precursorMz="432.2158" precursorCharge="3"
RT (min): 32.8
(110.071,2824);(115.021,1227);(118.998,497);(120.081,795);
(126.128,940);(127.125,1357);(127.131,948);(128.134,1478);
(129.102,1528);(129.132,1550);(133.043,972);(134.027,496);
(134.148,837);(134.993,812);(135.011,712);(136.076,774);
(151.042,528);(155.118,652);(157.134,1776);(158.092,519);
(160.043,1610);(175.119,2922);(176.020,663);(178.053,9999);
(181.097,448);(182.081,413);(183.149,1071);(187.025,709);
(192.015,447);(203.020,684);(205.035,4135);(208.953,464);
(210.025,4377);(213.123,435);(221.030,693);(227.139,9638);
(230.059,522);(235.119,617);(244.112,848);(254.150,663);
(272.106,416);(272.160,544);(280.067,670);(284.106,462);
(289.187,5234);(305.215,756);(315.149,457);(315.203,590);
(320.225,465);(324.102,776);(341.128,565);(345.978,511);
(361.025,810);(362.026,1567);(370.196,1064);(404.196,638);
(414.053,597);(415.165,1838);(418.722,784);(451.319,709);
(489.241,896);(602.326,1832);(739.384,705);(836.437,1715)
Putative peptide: ALC[Carbamidomethyl]NPHIQADR (0.99)
Calculated mass: 1293.6248 Da
Error: +0.6 ppm
Explained intensity: 19%
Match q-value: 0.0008
Measured neutral mass: 1293.626 Da
Fragment matches: imm. H = 110.07, imm. C(cam) = 133.04, a2 = 157.13, y1-NH3 = 158.09, y1 = 175.12, y3++ = 181.10, y6++ = 370.20, y7++ = 418.72, y4 = 489.24, y5 = 602.33, y6 = 739.38, y7 = 836.44

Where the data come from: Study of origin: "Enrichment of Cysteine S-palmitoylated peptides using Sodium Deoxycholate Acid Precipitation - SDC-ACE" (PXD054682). Species listed for the study: Acyrthosiphon pisum and Mus musculus. Conditions of this sample: material: tissue membrane protein fraction (pooled TMT mix of six tissues); tmt channels: kidney, heart, brain, liver, brown adipose tissue, white adipose tissue (2 replicates each), tissue mixture; extract: SDC-ACE enriched de-palmitoylated peptides; method: TMTpro labelling, high pH RP fractionation, Orbitrap Exploris 480, HCD; fraction: high pH fraction 03. Digested with trypsin. Fragment ions were generated by HCD.